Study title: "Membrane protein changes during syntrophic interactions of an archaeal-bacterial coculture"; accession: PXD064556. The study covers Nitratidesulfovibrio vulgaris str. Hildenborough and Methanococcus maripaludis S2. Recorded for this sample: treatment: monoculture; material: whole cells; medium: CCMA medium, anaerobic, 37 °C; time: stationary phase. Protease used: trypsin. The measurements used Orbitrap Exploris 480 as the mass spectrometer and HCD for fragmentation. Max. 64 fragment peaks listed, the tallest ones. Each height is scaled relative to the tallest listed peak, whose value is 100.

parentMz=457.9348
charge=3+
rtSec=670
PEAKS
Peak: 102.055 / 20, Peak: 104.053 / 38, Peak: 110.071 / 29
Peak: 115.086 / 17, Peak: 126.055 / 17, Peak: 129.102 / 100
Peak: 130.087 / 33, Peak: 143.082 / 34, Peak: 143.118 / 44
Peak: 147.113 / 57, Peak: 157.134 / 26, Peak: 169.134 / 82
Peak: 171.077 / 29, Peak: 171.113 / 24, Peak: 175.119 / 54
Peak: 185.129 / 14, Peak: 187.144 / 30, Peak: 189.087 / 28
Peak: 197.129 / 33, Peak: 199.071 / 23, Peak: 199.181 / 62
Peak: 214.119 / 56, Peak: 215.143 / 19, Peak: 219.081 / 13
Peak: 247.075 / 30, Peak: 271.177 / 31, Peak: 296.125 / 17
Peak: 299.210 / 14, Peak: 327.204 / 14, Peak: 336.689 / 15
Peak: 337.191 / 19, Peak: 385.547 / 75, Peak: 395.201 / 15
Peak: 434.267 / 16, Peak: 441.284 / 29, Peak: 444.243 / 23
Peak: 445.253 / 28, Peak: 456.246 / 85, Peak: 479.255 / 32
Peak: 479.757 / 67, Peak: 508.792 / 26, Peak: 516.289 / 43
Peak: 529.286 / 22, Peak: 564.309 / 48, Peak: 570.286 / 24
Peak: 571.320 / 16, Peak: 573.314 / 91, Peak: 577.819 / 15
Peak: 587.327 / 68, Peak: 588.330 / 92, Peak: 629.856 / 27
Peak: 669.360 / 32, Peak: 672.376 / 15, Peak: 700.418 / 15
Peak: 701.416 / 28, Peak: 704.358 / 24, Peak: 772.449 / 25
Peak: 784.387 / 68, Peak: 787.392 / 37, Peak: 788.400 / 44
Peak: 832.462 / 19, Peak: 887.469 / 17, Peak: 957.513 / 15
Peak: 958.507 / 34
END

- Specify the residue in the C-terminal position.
  K, lysine.

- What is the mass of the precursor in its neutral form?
  The value is 1370.783 Da, the product of (m/z − 1.00728) and 3.

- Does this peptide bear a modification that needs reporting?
  No, none to report.

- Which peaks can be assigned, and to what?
  y1: 147.11
y6: 704.36
y7: 832.46
y9^2+: 508.79
y10^2+: 573.31
y11^2+: 629.86
y1-H2O: 129.10
y1-NH3: 130.09
y5-H2O: 571.32
y10-H2O^2+: 564.31
a2: 199.18
imm(E): 102.06

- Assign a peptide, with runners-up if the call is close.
  LIEALKDEKNAK [0.99]
Further peaks fit a co-eluting peptide: AAAIAAGVNR, charge 2, m/z 457.27; its peaks: b2 143.08, y1 175.12, b3 214.12, b4 327.20, y4 445.25, y5 516.29, y6 587.33